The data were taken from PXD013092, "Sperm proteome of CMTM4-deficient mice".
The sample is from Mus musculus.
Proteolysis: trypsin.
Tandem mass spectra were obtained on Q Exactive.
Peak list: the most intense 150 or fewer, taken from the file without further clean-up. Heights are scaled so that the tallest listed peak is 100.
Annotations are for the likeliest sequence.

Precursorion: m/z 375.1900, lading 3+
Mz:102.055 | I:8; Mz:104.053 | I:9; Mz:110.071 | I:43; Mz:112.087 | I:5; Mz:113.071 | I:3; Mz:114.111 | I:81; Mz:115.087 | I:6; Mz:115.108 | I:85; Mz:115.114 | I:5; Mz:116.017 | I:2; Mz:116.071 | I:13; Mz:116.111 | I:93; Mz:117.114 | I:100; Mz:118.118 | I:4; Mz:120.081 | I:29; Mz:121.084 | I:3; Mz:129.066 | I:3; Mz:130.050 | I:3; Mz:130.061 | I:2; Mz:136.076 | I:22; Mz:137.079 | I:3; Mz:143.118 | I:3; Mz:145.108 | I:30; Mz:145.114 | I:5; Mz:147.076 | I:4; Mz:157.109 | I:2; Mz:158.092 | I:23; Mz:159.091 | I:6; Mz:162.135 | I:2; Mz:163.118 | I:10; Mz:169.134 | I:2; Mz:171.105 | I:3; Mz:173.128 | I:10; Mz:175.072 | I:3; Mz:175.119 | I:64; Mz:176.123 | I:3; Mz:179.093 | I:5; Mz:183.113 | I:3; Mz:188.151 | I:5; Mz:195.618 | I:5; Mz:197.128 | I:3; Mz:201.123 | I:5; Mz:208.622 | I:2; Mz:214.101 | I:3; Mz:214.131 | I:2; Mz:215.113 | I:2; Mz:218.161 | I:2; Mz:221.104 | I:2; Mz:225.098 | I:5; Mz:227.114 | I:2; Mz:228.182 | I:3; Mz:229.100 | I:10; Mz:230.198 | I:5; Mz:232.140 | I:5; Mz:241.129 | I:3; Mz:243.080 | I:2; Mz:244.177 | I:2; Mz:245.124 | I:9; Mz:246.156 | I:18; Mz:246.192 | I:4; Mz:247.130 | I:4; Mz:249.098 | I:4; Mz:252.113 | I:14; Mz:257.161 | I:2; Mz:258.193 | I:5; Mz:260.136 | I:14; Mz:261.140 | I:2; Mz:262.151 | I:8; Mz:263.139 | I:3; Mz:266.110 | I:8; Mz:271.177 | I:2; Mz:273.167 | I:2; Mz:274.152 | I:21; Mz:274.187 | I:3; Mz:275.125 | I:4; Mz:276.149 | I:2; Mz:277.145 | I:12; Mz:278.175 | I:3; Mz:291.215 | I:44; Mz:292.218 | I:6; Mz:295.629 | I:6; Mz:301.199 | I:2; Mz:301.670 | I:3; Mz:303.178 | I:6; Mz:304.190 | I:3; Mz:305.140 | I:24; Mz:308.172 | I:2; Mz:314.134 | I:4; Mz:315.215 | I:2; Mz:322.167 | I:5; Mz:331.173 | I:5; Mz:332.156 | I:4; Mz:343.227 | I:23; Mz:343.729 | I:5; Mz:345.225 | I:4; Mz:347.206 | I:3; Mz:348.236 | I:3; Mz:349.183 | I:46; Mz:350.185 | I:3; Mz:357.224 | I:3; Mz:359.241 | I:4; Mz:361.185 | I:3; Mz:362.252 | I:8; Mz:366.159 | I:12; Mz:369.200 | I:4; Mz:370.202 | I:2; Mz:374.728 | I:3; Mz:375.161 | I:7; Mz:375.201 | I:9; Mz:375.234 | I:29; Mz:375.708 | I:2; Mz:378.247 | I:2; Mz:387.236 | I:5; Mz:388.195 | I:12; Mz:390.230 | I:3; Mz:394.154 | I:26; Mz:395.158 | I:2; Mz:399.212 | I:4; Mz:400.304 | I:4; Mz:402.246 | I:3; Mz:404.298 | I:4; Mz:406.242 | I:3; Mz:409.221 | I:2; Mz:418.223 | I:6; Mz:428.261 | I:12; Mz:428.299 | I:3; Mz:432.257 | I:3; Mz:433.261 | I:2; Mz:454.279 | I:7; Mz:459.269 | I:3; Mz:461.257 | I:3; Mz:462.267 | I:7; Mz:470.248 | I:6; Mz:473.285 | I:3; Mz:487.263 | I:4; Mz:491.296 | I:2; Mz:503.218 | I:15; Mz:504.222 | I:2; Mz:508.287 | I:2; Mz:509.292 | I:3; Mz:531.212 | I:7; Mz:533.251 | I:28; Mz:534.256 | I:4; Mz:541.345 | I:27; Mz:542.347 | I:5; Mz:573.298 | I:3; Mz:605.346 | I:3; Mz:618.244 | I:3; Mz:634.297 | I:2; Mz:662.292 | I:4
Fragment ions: 102.055 (immonium E), 112.087 (immonium R-NH3), 114.111 (reporter), 115.108 (reporter), 115.114 (reporter), 116.111 (reporter), 117.114 (reporter), 118.118 (reporter isotope), 145.108 (cleaved tag), 157.109 (y1-H2O), 158.092 (y1-NH3), 175.119 (y1), 176.123 (y1 isotope), 245.124 (y2-NH3), 262.151 (y2), 277.145 (a1), 305.140 (b1), 331.173 (y3-H2O), 332.156 (y3-NH3), 349.183 (y3), 350.185 (y3 isotope), 390.230 (a2), 418.223 (b2), 462.267 (y4), 533.251 (b3), 534.256 (b3 isotope), 573.298 (y5-H2O), 634.297 (a4), 662.292 (b4)
Proposed peptide: (itraq4)-C(cam)IDEISSR
Certainty: 99%
Calculated mass: 1122.5461 Da
From protein: Outer dense fiber protein 1 (Odf1, Q61999)
Species: Mus musculus
Stretches of unproven order: none